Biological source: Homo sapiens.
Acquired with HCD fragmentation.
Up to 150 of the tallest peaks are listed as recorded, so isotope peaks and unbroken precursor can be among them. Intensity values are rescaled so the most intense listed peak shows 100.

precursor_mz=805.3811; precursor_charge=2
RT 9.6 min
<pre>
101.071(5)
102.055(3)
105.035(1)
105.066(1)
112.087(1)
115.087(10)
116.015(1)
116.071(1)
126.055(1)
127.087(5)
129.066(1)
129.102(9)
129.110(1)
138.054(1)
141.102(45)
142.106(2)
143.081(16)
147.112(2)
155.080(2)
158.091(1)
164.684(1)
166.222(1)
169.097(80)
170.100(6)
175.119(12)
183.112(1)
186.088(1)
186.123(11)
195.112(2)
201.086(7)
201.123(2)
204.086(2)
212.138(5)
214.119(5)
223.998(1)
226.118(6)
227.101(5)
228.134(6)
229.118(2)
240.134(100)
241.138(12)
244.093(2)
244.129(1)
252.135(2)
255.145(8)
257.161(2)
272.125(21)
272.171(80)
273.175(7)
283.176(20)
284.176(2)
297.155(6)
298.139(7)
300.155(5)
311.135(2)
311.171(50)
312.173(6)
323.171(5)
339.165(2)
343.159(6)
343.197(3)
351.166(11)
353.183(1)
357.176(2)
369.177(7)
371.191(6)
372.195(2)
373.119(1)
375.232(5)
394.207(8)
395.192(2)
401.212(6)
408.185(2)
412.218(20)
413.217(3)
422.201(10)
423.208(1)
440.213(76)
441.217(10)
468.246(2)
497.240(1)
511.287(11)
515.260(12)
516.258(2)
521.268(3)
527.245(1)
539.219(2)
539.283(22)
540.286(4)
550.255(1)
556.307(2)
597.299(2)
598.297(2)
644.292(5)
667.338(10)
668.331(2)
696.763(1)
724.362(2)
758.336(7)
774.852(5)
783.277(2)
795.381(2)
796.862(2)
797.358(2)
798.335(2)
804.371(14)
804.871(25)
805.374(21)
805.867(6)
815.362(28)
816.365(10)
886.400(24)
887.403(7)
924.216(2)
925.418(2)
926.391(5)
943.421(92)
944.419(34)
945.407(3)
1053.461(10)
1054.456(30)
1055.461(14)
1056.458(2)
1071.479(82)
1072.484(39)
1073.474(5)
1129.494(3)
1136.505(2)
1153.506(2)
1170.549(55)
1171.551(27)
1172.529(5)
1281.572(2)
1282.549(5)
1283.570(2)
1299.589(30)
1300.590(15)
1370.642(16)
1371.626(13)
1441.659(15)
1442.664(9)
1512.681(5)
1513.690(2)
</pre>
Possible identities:
1. PAAAEVQGAGNENEPR - firm, 99%
PTMs: none | Molecular formula: C65H104N22O26 | Theoretical neutral mass: 1608.7492 Da | Mass error: -1.0 ppm | Share of listed intensity explained: 84% | Taxon: Homo sapiens | Order not fixed by the main ion series: P1-A2
Ion assignments:
240.13: b3
943.42: y9
1071.48: y10
169.10: b2
272.17: y2
440.21: b5
1170.55: y11
311.17: b4
141.10: a2
1072.48: y10 isotope
944.42: y9 isotope
1054.46: y10-NH3
1299.59: y12
815.36: y7
1171.55: y11 isotope
886.40: y8
539.28: b6
272.13: internal AAE
805.37: precursor^2
412.22: a5
283.18: a4
143.08: internal AA
1300.59: y12 isotope
1441.66: y14
1055.46: y10-NH3 isotope
515.26: y4
241.14: b3 isotope
175.12: y1
511.29: a6
816.37: y7 isotope
441.22: b5 isotope
115.09: internal AA-CO
1053.46: y10-H2O
667.34: b7
422.20: b5-H2O
1442.66: y14 isotope
255.15: y2-NH3
273.18: y2 isotope
201.09: internal AE
887.40: y8 isotope
758.34: y6
170.10: b2 isotope
343.16: internal AAAE
228.13: internal VQ
401.21: y3
312.17: b4 isotope
371.19: internal AAEV
300.16: internal AEV
227.10: internal EP
644.29: y5
212.14: a3
926.39: y9-NH3
214.12: internal AAA
101.07: Q immonium
540.29: b6 isotope
102.06: E immonium
521.27: b6-H2O
413.22: a5 isotope
796.86: precursor-NH3^2
142.11: a2 isotope
357.18: internal EVQ
797.36: precursor-NH3^2 isotope
798.34: y7-NH3
339.17: internal EVQ-H2O
229.12: internal EV
1281.57: y12-H2O
724.36: b8
925.42: y9-H2O
284.18: a4 isotope
1056.46: y10-NH3 2nd isotope
201.12: internal EV-CO
372.20: internal AAEV isotope
244.09: internal NE
129.07: internal GA
158.09: y1-NH3
497.24: y4-H2O
112.09: R-NH3 immonium
423.21: b5-H2O isotope
186.09: internal QG